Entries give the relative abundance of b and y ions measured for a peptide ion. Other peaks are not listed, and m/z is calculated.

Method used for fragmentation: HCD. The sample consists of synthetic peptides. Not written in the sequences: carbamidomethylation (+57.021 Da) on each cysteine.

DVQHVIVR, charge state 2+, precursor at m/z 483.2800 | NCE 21
623.399 (1.000) [y5]
376.232 (0.930) [y6²⁺]
486.340 (0.640) [y4]
425.767 (0.530) [y7²⁺]
387.271 (0.450) [y3]
751.457 (0.450) [y6]
215.103 (0.420) [b2]
480.220 (0.330) [b4]
579.289 (0.320) [b5]
312.203 (0.290) [y5²⁺]
175.119 (0.280) [y1]
343.161 (0.270) [b3]
274.187 (0.200) [y2]
791.441 (0.170) [b7]
692.373 (0.120) [b6]

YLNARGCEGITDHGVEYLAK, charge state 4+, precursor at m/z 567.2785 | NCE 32
663.986 (1.000) [y18³⁺]
701.681 (0.480) [y19³⁺]
147.113 (0.250) [y1]
218.150 (0.190) [y2]
779.430 (0.190) [y7]
886.905 (0.190) [b16²⁺]
458.748 (0.180) [y8²⁺]
277.155 (0.150) [b2]
566.785 (0.120) [y10²⁺]
625.972 (0.120) [y17³⁺]
623.340 (0.070) [y5]
331.234 (0.050) [y3]
494.297 (0.050) [y4]
651.838 (0.050) [y12²⁺]
916.489 (0.050) [y8]
1132.563 (0.050) [y10]
511.230 (0.030) [b9²⁺]
516.261 (0.030) [y9²⁺]
722.408 (0.030) [y6]
822.383 (0.030) [b15²⁺]
1031.516 (0.030) [y9]
391.198 (0.020) [b3]
531.252 (0.020) [y14³⁺]
716.359 (0.020) [y13²⁺]
824.885 (0.020) [y15²⁺]
602.293 (0.010) [y16³⁺]

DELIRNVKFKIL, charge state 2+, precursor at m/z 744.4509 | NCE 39
968.552 (1.000) [b8]
245.077 (0.970) [b2]
358.161 (0.520) [b3]
840.457 (0.400) [b7]
741.389 (0.380) [b6]
558.314 (0.340) [b9²⁺]
627.346 (0.310) [b5]
1115.621 (0.240) [b9]
245.186 (0.180) [y2]
373.281 (0.140) [y3]
622.362 (0.130) [b10²⁺]
678.904 (0.120) [b11²⁺]
132.102 (0.100) [y1]
471.245 (0.100) [b4]
1243.716 (0.100) [b10]
1017.657 (0.050) [y8]
371.198 (0.030) [b6²⁺]

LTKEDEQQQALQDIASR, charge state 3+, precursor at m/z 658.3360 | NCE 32
689.358 (1.000) [y6]
802.442 (0.810) [y7]
561.299 (0.730) [y5]
873.479 (0.710) [y8]
446.272 (0.540) [y4]
333.188 (0.340) [y3]
1001.537 (0.230) [y9]
215.139 (0.190) [b2]
486.735 (0.180) [b8²⁺]
262.151 (0.170) [y2]
844.405 (0.170) [b7]
175.119 (0.160) [y1]
550.765 (0.130) [b9²⁺]
587.304 (0.130) [b5]
716.346 (0.130) [b6]
422.706 (0.120) [b7²⁺]
586.283 (0.120) [b10²⁺]
972.463 (0.110) [b8]
472.277 (0.080) [b4]
1171.559 (0.070) [b10]
879.935 (0.050) [y15²⁺]
345.182 (0.040) [y6²⁺]
401.725 (0.040) [y7²⁺]
343.234 (0.030) [b3]
930.458 (0.030) [y16²⁺]
1100.522 (0.030) [b9]
1129.596 (0.030) [y10]
358.677 (0.020) [b6²⁺]
1284.643 (0.020) [b11]
223.640 (0.010) [y4²⁺]
501.272 (0.010) [y9²⁺]
565.302 (0.010) [y10²⁺]

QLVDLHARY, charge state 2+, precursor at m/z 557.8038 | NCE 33
873.458 (1.000) [y7]
774.389 (0.910) [y6]
546.278 (0.640) [y4]
659.362 (0.630) [y5]
182.081 (0.430) [y1]
409.219 (0.410) [y3]
242.150 (0.220) [b2]
467.267 (0.170) [b8²⁺]
330.185 (0.160) [y5²⁺]
273.643 (0.150) [y4²⁺]
437.233 (0.150) [y7²⁺]
338.182 (0.120) [y2]
387.698 (0.120) [y6²⁺]
986.542 (0.120) [y8]
341.218 (0.050) [b3]
493.775 (0.040) [y8²⁺]